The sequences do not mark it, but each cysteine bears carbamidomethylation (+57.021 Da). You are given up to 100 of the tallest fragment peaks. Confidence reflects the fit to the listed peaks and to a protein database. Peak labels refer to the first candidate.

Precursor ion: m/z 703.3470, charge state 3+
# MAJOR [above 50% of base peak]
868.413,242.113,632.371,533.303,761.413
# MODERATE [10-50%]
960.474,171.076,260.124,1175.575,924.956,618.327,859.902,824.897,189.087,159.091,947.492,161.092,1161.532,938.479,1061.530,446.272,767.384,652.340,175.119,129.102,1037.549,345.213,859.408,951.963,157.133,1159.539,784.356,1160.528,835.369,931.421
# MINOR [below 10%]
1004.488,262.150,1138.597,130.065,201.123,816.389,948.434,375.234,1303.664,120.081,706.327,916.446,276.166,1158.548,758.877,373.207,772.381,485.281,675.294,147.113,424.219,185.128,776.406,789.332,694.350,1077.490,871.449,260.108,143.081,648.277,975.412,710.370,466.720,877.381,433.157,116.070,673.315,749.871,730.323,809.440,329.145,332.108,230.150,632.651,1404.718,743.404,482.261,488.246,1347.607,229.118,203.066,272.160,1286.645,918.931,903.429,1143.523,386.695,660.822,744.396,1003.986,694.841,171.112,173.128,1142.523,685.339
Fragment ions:
m/z 175.119: y1 +R
m/z 262.150: y2 +S
m/z 375.234: y3 +L
m/z 446.272: y4 +A
m/z 533.303: y5 +S
m/z 632.371: y6 +V
m/z 761.413: y7 +E
m/z 947.492: y8 +W
m/z 1061.530: y9 +N
m/z 1175.575: y10 +N
m/z 1303.664: y11 +K
m/z 652.340: y11++
m/z 1404.718: y12 +T
m/z 767.384: y13++ +E
m/z 824.897: y14++ +D
m/z 868.413: y15++ +S
m/z 924.956: y16++ +L
m/z 960.474: y17++ +A
m/z 1003.986: y18++ +S
m/z 189.087: b2 +TS
m/z 260.124: b3 +A
m/z 373.207: b4 +L
m/z 1161.532: b11
m/z 1347.607: b12 +W
m/z 743.404: y7-H2O
m/z 1158.548: y10-NH3
m/z 1286.645: y11-NH3
m/z 694.350: y12-NH3++
m/z 758.877: y13-NH3++
m/z 816.389: y14-NH3++
m/z 859.408: y15-H2O++
m/z 859.902: y15-NH3++
m/z 916.446: y16-NH3++
m/z 951.963: y17-NH3++
m/z 171.076: b2-H2O
m/z 242.113: b3-H2O
m/z 1143.523: b11-H2O
m/z 730.323: b13-NH3++
m/z 161.092: a2
m/z 345.213: a4
m/z 157.133: internal-AL-CO
m/z 173.128: internal-LS-CO
m/z 185.128: internal-AL
m/z 201.123: internal-LS
m/z 203.066: internal-SD
m/z 229.118: internal-EV
m/z 230.150: internal-TK
m/z 272.160: internal-SAL
m/z 332.108: internal-SDE
m/z 433.157: internal-SDET
m/z 159.091: immonium W
Suggested sequence: TSALSDETKNNWEVSALSR
Confidence: 99%
Lower-ranked matches: -
Modifications: none
Molecular formula: C88H142N26O34
Mass error: +0.5 ppm
Intensity explained: 76%
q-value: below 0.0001
Protein: DNA-dependent protein kinase catalytic subunit (PRKDC, P78527)
Location: 802-820
Order not fixed by the main ion series: none

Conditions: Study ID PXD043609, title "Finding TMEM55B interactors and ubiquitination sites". Organism of origin: Homo sapiens. Recorded for this sample: strain: U2OS; material: cells; genotype: overexpression of TMEM55B-GFP; extract: GFP immunoprecipitation, gel bands. The protein sample was treated with trypsin for digestion. Acquisition details: instrument Orbitrap Fusion Lumos, fragmentation HCD.